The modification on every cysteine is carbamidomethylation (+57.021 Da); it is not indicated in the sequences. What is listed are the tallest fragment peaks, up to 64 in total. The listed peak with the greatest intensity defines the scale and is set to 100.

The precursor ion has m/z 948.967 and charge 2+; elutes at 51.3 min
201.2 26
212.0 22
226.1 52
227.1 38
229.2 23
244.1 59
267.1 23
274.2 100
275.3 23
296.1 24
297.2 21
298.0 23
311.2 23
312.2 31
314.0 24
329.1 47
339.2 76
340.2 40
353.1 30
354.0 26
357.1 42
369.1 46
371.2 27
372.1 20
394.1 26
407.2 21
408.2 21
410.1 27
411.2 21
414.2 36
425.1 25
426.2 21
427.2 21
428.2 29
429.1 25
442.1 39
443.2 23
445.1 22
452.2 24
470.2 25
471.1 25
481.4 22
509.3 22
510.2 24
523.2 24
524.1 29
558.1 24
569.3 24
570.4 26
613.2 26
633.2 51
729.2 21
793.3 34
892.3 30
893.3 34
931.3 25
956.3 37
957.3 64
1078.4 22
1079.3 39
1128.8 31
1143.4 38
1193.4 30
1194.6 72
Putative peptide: GVSLLGIDSVYCPM(+15.99)DVR
Confidence: 90%
Mods: oxidation on M14; Chemical formula: C81H133N21O27S2; Cleavages seen: 7 of 16; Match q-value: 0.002; From protein: Putative quinone oxidoreductase YhfP (yhfP, O07615); Residues: 265-281; Organism: Bacillus subtilis; Order not fixed by the main ion series: G1-S3, G6-V10, P13-D15, V16-R17
Explained peaks: 274.2 [y2+], 339.2 [b4-H2O+], 244.1 [b3+], 226.1 [b3-H2O+], 633.2 [y5+], 329.1 [a4+], 357.1 [b4+], 956.3 [y7+], 793.3 [y6+], 371.2 [y3-H2O+], 470.2 [b5+], 452.2 [b5-H2O+], 509.3 [b6-H2O+]

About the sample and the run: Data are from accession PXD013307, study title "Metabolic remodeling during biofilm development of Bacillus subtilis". The specimen is from Bacillus subtilis subsp. subtilis NCIB 3610 = ATCC 6051 = DSM 10. The sample: strain: NCIB 3610; material: pellicle biofilm cells; time: 28 h. The protein sample was treated with trypsin for digestion. Fragmentation method: HCD. Low-resolution MS/MS; allow 0.5 m/z on fragment masses.